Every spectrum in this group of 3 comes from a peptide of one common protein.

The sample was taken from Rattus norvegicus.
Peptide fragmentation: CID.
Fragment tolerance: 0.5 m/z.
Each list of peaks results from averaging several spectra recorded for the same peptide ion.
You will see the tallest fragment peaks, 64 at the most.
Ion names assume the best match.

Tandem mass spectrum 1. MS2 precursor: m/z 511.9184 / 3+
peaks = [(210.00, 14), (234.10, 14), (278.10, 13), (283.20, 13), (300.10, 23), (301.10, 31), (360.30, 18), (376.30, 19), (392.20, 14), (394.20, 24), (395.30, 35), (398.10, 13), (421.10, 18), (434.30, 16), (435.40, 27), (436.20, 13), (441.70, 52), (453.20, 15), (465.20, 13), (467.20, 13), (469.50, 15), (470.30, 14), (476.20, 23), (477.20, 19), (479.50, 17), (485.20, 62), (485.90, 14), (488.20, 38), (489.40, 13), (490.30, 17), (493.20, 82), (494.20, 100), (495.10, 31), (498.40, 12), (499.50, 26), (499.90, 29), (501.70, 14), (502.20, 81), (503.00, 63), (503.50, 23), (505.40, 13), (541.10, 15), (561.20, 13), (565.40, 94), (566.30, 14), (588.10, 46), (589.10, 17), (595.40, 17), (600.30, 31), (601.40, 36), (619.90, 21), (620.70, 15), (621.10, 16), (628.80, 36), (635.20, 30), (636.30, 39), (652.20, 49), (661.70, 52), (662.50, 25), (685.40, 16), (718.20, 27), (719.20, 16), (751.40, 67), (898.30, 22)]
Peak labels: 395.30 = y3 +TFK | 565.40 = y5 +GL | 636.30 = y6 +A | 751.40 = y7 +D | 376.30 = y7 2+ | 441.70 = y8 2+ +M | 628.80 = y12 2+ | 278.10 = b2 +NY | 652.20 = b6 | 392.20 = b7 2+ +M | 898.30 = b8 +D | 485.20 = b9 2+ +A | 490.30 = y4-H2O | 566.30 = y5 isotope
Assignment: NYAGVFMDAGLTFK
Conf.: very high, 99%

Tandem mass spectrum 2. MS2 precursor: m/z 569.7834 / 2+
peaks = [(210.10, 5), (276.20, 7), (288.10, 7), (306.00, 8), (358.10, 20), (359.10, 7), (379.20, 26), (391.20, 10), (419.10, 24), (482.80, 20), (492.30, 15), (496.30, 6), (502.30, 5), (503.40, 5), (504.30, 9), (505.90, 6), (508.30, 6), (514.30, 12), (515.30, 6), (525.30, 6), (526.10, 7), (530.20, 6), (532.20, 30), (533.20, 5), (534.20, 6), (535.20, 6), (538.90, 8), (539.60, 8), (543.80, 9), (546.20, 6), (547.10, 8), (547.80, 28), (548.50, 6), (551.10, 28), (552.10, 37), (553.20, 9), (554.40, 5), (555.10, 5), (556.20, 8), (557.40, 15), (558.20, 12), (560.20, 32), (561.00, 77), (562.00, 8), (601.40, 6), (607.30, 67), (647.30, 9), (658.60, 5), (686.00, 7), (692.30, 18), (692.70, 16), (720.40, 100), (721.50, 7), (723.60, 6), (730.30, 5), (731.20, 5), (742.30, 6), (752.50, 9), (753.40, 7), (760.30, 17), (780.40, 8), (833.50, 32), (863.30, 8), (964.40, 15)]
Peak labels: 276.20 = y2 +TR | 379.20 = y3 +C | 492.30 = y4 +I | 607.30 = y5 +D | 720.40 = y6 +L | 833.50 = y7 +I | 482.80 = y8 2+ +M | 306.00 = b3 +SSM | 419.10 = b4 +I | 532.20 = b5 +L | 647.30 = b6 +D | 760.30 = b7 +I | 863.30 = b8 +C | 288.10 = b3-H2O | 514.30 = b5-H2O | 742.30 = b7-H2O | 391.20 = a4 | 504.30 = a5 | 964.40 = b9 or y8 | 561.00 = precursor-H2O 2+ | 533.20 = b5 isotope | 721.50 = y6 isotope
Assignment: SSMILDICTR
Conf.: very high, 99%

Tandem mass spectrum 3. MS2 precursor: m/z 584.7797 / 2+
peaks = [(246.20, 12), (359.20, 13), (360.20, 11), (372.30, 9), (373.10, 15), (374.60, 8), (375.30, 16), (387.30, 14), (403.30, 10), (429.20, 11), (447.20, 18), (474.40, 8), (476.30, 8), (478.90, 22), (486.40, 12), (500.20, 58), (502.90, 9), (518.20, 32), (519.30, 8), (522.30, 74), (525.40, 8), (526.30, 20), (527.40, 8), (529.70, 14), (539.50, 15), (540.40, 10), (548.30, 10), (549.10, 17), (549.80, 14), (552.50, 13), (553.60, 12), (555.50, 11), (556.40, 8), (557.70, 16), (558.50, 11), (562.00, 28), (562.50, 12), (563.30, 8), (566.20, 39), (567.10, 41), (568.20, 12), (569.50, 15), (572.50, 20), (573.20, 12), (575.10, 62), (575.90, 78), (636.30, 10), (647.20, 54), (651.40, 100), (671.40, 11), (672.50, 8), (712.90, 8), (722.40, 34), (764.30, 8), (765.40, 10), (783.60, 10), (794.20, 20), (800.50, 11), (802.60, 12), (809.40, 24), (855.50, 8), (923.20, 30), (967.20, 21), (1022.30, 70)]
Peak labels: 246.20 = y2 +VK | 375.30 = y3 +E | 522.30 = y4 +F | 651.40 = y5 +E | 722.40 = y6 +A | 809.40 = y7 +S | 478.90 = y8 2+ +F | 447.20 = b4 | 518.20 = b5 +A | 647.20 = b6 +E | 794.20 = b7 +F | 923.20 = b8 +E | 1022.30 = b9 +V | 429.20 = b4-H2O | 500.20 = b5-H2O | 575.90 = precursor-H2O 2+ | 519.30 = b5 isotope
Assignment: Q[Gln->pyro-Glu]TFSAEFEVK
Conf.: very high, 99%

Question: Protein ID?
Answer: Complement C3 (C3, P01026).